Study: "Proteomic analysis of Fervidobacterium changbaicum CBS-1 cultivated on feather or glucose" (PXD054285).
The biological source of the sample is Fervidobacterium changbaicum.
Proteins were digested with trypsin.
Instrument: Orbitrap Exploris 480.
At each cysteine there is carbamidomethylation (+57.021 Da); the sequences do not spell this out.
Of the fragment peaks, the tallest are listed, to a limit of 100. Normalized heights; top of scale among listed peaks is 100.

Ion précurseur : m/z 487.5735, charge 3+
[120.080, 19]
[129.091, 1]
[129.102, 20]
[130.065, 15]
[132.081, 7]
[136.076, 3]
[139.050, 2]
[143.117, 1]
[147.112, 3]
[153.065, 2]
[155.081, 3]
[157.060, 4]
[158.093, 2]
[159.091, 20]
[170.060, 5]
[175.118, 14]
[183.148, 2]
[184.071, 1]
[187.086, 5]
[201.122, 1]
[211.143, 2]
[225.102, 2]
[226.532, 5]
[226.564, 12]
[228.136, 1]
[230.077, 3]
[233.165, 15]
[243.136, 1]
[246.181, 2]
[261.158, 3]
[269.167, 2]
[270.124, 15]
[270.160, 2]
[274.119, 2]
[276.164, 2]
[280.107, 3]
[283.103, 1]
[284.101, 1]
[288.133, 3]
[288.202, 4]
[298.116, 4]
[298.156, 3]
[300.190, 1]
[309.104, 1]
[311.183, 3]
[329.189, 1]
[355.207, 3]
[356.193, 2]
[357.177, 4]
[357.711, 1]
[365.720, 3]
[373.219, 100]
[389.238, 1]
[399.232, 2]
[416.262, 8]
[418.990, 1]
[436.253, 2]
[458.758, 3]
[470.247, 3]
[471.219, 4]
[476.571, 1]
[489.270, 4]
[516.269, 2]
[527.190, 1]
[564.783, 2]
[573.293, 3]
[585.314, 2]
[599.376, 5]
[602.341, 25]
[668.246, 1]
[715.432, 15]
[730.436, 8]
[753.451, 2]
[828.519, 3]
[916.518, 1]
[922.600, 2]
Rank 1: EWNDWKWQLR - about even, 50% / EWNDWKWQIR - about even, 50%
These differ only by I and L, which have the same mass.
Ions assigned (first sequence): 175.118 is y1 | 288.202 is y2 | 416.262 is y3 | 602.341 is y4 | 730.436 is y5 | 365.720 is y5(2+) | 916.518 is y6 | 458.758 is y6(2+) | 516.269 is y7(2+) | 573.293 is y8(2+) | 158.093 is y1-17 | 399.232 is y3-17 | 585.314 is y4-17 | 564.783 is y8-17(2+) | 298.116 is b2-18 | 527.190 is b4-18 | 288.133 is a2 | 159.091 is Imm-W